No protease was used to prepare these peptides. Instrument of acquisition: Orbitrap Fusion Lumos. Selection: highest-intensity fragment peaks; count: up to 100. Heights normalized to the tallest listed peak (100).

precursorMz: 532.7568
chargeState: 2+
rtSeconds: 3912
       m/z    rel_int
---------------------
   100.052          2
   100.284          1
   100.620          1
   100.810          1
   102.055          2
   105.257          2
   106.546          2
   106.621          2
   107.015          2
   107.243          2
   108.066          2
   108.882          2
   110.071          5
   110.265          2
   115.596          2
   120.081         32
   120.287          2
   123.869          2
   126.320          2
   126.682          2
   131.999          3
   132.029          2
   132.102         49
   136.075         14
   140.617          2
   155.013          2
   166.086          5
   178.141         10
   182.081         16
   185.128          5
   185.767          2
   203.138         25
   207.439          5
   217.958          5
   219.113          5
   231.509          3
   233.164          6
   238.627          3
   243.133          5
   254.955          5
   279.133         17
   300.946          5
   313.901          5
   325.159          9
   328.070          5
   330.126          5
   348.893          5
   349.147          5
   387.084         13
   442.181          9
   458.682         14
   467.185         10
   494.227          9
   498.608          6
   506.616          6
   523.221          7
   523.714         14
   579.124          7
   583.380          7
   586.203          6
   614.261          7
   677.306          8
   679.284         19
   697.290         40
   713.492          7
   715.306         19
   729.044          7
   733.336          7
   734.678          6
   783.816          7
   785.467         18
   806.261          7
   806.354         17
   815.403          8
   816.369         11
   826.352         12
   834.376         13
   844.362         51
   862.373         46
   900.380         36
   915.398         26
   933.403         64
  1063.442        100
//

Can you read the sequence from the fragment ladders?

Converting the precursor at m/z 532.7568 (2+) to neutral mass gives 1063.499 Da.

b series | from N-terminus | start H+ (1.007):
b? 330.126: +329.119 = a stretch that the mass alone does not identify
b? 467.185: +137.059 = H
b? 614.261: +147.076 = F
b? 715.306: +101.045 = T
b? 862.373: +147.067 = F
b? 933.403: +71.030 = A
Subtracting water and the last b ion from MH+: 113.09 = L/I

Sequence with mass gaps: [gap 329.119]HFTFAL. L stands for leucine or isoleucine, which have the same mass.

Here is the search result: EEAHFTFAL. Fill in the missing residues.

329.119: EEA, 329.122 by calculation
Total: 1063.497 Da calculated, 1063.499 Da from the precursor.

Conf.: 99%
Peaks accounted for: y1 +L = 132.10, y2 +A = 203.14, b3 +EEA = 330.13, b4 +H = 467.19, b5 +F = 614.26, b6 +T = 715.31, b7 +F = 862.37, b8 +A = 933.40, y2-H2O = 185.13, b6-H2O = 697.29, b6-H2O++ = 349.15, b7-H2O = 844.36, b8-H2O = 915.40, a1 = 102.06, a7 = 834.38, int FA = 219.11, immonium H = 110.07, immonium F = 120.08